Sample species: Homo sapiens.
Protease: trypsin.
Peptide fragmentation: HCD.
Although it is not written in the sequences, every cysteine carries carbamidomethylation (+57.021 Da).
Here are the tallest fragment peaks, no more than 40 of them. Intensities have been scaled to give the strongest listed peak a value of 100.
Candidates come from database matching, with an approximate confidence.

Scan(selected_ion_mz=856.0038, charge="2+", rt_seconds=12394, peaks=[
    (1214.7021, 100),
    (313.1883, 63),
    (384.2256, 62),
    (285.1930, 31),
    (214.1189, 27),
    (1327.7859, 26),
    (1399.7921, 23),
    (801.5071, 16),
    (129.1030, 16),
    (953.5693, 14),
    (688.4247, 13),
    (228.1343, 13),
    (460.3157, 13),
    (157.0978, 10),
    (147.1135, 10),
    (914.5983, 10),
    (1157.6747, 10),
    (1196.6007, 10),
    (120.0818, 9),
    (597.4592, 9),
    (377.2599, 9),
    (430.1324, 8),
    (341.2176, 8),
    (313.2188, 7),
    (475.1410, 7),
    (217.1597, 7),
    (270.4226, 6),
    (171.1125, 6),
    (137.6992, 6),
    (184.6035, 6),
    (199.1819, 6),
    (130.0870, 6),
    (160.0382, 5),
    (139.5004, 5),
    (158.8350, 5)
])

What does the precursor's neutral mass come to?
Result 1709.993 Da; calc: (m/z − 1.00728) × 2.

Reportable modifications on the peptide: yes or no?
Yes, list carbamylation on the N-terminus.

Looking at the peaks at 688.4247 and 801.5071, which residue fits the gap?
Between the peaks lies a gap of 113.0824, matching leucine or isoleucine (L/I), for which the residue mass is 113.0841.

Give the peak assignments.
mz,ion
147.1135,y1
460.3157,y4
688.4247,y6
801.5071,y7
914.5983,y8
1157.6747,y10
1214.7021,y11
1327.7859,y12
157.0978,b1
214.1189,b2
313.1883,b3
384.2256,b4
130.0870,y1-NH3
129.1030,a1
285.1930,a3
171.1125,internal-VA
228.1343,internal-GVA
341.2176,internal-GVAI

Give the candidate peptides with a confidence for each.
[Carbamyl]-IGVAIGDQILDLSIIK 0.99

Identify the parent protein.
Fumarylacetoacetase (FAH, P16930), residues 32 to 47.

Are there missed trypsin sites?
None.

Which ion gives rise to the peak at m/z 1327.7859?
The annotation at m/z 1327.7859 is y12, which stands for the last 12 residues (IGDQILDLSIIK), charge 1+.